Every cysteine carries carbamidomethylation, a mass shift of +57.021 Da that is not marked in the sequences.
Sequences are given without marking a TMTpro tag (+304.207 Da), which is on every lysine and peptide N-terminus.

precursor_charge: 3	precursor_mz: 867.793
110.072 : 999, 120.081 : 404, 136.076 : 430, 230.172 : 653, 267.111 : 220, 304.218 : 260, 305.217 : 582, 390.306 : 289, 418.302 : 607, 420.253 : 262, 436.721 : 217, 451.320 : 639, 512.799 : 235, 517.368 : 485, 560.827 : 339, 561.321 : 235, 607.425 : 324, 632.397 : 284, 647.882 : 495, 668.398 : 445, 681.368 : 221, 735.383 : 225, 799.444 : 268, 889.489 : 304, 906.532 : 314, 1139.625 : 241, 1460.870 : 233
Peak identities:
y1	451.320
y2	607.425
y2^2+	304.218
y5	906.532
y8^2+	647.882
b1	418.302
b2	517.368
b3	632.397
b5	889.489
a1	390.306
Imm-F	120.081
intact tag	305.217
Best hit: IVDEQGDMDFQISPDRK (prob. 99%)
Modifications: only the fixed ones
Formula: C100[13C]14H183N25[15N]4O37S
Calculated mass: 2600.3401 Da
Bond coverage: 8 of 16
Species: Mus musculus
Measured neutral mass: 2600.357 Da
Order taken from the database: E4-Q5, G6-D9, F10-I12, S13-D15

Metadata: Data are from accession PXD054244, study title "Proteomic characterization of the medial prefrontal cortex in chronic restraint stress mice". The sample comes from Mus musculus. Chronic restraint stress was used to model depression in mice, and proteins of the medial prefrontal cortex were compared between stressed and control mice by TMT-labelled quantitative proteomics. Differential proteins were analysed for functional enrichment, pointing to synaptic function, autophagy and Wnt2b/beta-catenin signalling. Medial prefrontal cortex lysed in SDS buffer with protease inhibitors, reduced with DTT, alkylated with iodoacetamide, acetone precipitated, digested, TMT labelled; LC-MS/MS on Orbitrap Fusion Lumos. Sample conditions: material: medial prefrontal cortex. Digestion was done with trypsin. Instrument for these spectra: Orbitrap Fusion Lumos.